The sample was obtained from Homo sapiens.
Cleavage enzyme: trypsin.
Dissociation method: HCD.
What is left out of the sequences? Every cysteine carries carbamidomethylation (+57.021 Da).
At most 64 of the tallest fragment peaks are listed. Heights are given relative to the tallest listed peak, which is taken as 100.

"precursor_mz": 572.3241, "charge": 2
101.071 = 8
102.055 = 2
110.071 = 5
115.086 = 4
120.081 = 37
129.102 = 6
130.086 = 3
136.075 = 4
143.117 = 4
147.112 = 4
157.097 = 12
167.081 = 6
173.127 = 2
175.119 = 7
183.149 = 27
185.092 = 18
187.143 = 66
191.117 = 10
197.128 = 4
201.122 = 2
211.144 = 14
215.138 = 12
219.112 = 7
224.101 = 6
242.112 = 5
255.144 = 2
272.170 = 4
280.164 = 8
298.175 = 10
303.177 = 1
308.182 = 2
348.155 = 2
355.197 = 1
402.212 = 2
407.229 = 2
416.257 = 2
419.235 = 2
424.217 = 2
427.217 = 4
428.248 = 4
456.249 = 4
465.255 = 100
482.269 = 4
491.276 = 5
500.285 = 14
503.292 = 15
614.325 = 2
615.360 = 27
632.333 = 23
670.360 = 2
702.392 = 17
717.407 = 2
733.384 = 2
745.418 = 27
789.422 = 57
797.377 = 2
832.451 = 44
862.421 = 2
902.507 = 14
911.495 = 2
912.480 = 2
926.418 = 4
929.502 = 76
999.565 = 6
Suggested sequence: TLPSLESLQR (confident)
PTMs: none
Elemental formula: C49H86N14O17
Theoretical neutral mass: 1142.6295 Da
Precursor mass error: +3.6 ppm
Bond coverage: 8 of 9
Protein's organism: Homo sapiens
Neutral mass: 1142.634 Da
Order taken from the database: T1-L2
Peak annotations: 175.12 (y1), 303.18 (y2), 416.26 (y3), 503.29 (y4), 632.33 (y5), 745.42 (y6), 832.45 (y7), 929.50 (y8), 465.26 (y8 2+), 215.14 (b2), 614.33 (y5-H2O), 911.50 (y8-H2O), 912.48 (y8-NH3), 456.25 (y8-H2O 2+), 197.13 (b2-H2O), 187.14 (a2), 157.10 (int(PS-CO)), 167.08 (int(PS-H2O)), 173.13 (int(SL-CO)), 183.15 (int(LP-CO)), 185.09 (int(PS)), 201.12 (int(SL)), 211.14 (int(LP)), 280.16 (int(LPS-H2O)), 298.18 (int(LPS)), 427.22 (int(PSLE)), 101.07 (imm. Q), 102.06 (imm. E)